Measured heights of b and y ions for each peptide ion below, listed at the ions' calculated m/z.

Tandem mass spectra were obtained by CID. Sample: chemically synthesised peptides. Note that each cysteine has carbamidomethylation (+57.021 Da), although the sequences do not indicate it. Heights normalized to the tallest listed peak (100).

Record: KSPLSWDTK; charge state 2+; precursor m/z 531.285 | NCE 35
213.639	1	b4^2
216.134	8	b2
248.160	60	y2
363.187	2	y3
423.721	9	y7^2
426.271	1	b4
458.232	2	b8^2
467.237	8	y8^2
513.303	7	b5
549.267	2	y4
636.299	7	y5
749.383	2	y6
814.409	100	b7
846.436	70	y7
915.457	11	b8
933.468	55	y8

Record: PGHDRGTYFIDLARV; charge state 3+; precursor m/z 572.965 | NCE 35
274.187	4	y2
282.138	1	b5^2
343.713	4	y6^2
345.224	8	y3
361.172	4	b7^2
407.167	10	b4
417.248	3	y7^2
442.704	30	b8^2
458.309	47	y4
498.779	5	y8^2
516.238	100	b9^2
549.303	3	y9^2
563.268	3	b5
630.294	19	b11^2
655.864	13	y11^2
686.420	38	y6
713.378	14	y12^2
721.338	4	b7
722.354	6	b13^2
781.907	19	y13^2
800.405	8	b14^2
810.418	23	y14^2
833.488	14	y7
884.401	9	b8
996.551	3	y8
1031.469	9	b9

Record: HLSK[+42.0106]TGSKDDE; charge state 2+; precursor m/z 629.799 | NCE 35
251.150	52	b2
263.087	2	y2
297.124	2	y5^2
333.682	1	b6^2
338.182	2	b3
377.198	1	b7^2
378.114	3	y3
461.212	2	y8^2
498.759	47	b9^2
506.209	13	y4
508.288	11	b4
556.273	100	b10^2
561.270	6	y10^2
593.241	9	y5
609.336	12	b5
650.263	15	y6
666.357	9	b6
751.310	21	y7
753.389	12	b7
881.484	14	b8
921.416	10	y8
996.511	3	b9
1008.448	85	y9
1111.538	1	b10
1121.532	15	y10

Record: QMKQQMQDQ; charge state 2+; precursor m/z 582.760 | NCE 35
260.106	1	b2
262.103	57	y2
388.201	12	b3
390.162	35	y3
452.212	4	b7^2
453.211	3	y7^2
509.726	36	b8^2
516.260	23	b4
518.731	4	y8^2
521.202	36	y4
644.318	35	b5
649.261	16	y5
775.359	61	b6
777.320	23	y6
903.418	100	b7
905.415	2	y7
1018.444	62	b8

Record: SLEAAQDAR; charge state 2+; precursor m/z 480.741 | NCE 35
175.119	7	y1
201.123	49	b2
246.156	26	y2
280.643	2	y5^2
330.166	27	b3
361.183	22	y3
380.683	35	y7^2
401.203	25	b4
437.225	4	y8^2
472.240	44	b5
489.242	30	y4
560.279	48	y5
600.299	9	b6
631.316	72	y6
715.326	14	b7
760.358	100	y7
786.363	6	b8

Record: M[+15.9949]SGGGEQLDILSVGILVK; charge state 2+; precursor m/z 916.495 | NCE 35
359.265	18	y3
471.323	2	y9^2
472.349	10	y4
529.371	70	y5
535.182	8	b6
628.439	32	y6
649.408	1	y12^2
663.240	12	b7
713.929	3	y13^2
715.471	100	y7
742.440	1	y14^2
770.951	6	y15^2
776.324	25	b8
799.462	11	y16^2
828.555	84	y8
842.978	3	y17^2
891.351	21	b9
941.639	39	y9
1004.435	26	b10
1056.666	97	y10
1117.519	41	b11
1169.750	55	y11
1204.551	11	b12
1297.809	56	y12
1303.620	21	b13
1360.641	8	b14
1426.852	12	y13
1473.725	17	b15
1483.873	11	y14
1540.895	11	y15
1586.809	6	b16
1597.916	10	y16
1684.948	2	y17
1685.878	6	b17